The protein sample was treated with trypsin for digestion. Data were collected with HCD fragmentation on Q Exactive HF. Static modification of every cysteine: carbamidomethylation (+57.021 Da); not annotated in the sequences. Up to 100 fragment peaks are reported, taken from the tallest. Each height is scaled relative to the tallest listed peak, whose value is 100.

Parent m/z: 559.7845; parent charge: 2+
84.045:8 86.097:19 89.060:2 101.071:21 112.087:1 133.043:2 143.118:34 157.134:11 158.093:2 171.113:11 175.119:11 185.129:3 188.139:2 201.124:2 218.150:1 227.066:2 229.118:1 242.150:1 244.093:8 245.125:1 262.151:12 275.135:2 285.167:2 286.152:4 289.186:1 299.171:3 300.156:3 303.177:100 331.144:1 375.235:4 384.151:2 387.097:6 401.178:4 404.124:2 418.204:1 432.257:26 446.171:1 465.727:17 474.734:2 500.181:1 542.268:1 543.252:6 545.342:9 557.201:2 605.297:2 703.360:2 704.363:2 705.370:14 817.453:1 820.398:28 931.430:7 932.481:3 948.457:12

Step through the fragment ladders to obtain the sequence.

Given a precursor m/z of 559.7845 and a charge of 2+, the neutral mass equals 1117.554 Da.

The y series goes from the C-terminus, and its starting value is water plus a proton (19.018):
y1 175.119: +156.101 = R
y2 262.151: +87.032 = S
y3 375.235: +113.084 = L/I
y4 432.257: +57.022 = G
y5 545.342: +113.085 = L/I
y6 705.370: +160.028 = C(+57.02)
y7 820.398: +115.028 = D
y8 948.457: +128.059 = Q
From the final y ion to the whole peptide (MH+): 170.10 = possibly A + V, or G + L/I

Series: b; read from: N-terminus; start: a proton (1.007):
b2 171.113: +170.106 = possibly A + V, or G + L/I
b3 299.171: +128.058 = Q

That gives [gap 170.106]QDCLGLSR; these steps do not settle the rest. Leu and Ile weigh the same, so both are written L.

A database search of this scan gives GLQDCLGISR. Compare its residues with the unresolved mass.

170.106 = GL (calculated 170.106)
Whole peptide: calculated 1117.555 Da, measured 1117.554.

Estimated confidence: high
Peak assignments: 143.118 a2; 820.398 y7; 432.257 y4; 101.071 immonium Q; 86.097 immonium L/I; 465.727 y8-H2O++; 705.370 y6; 948.457 y8; 262.151 y2; 175.119 y1; 171.113 b2; 545.342 y5; 84.045 immonium Q-NH3; 244.093 int QD; 931.430 y8-NH3; 375.235 y3; 299.171 b3; 474.734 y8++; 557.201 b5-NH3; 133.043 immonium C(cam); 158.093 y1-NH3; 404.124 int QDC; 201.124 int IS; 446.171 int DCLG; 245.125 y2-NH3; 331.144 int CLG; 242.150 int LQ; 112.087 immonium R-NH3